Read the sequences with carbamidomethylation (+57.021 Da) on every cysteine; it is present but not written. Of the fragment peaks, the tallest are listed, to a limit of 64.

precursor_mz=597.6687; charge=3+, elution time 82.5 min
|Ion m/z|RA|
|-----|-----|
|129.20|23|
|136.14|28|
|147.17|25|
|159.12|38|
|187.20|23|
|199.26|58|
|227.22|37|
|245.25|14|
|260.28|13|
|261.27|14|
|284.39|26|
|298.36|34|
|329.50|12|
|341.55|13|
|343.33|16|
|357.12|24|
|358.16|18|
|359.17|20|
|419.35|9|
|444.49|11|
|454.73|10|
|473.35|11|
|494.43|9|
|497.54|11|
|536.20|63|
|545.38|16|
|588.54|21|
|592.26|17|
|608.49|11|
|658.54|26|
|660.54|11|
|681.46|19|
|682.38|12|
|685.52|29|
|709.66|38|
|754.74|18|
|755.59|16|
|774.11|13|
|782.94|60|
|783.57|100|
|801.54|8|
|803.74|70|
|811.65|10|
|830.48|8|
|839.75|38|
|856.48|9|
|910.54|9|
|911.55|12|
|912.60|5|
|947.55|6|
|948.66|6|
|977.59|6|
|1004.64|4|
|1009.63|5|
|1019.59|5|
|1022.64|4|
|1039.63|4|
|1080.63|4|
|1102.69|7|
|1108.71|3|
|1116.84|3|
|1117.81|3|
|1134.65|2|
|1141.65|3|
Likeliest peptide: LLFSDLDKDSIANVLK, 99%
Modified residues: none
Molecular formula: C81H135N19O26
Calculated monoisotopic mass: 1789.9826 Da
Precursor mass error: +1.0 ppm
Intensity explained: 33%
Bonds covered: 12 of 15
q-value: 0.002
Neutral mass: 1789.984 Da
Fragment annotation: [(147.17, "y1+"), (260.28, "y2+"), (359.17, "y3+"), (473.35, "y4+"), (329.50, "y6++"), (494.43, "y9++"), (1102.69, "y10+"), (608.49, "y11++"), (444.49, "y12+++"), (709.66, "y13++"), (782.94, "y14++"), (839.75, "y15++"), (227.22, "b2+"), (1134.65, "b10+"), (129.20, "y1-H2O+"), (774.11, "y14-H2O++"), (830.48, "y15-H2O++"), (199.26, "a2+")]

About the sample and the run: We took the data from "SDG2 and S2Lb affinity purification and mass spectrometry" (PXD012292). Sample origin: Arabidopsis thaliana. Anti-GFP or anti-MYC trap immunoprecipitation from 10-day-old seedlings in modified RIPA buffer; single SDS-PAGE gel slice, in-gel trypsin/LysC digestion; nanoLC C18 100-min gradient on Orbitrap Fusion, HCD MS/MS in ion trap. Sample details: material: seedlings; time: 10 days old. The digest was prepared with trypsin. MS instrument: Orbitrap Fusion. Expect fragment mass errors of up to 0.5 m/z.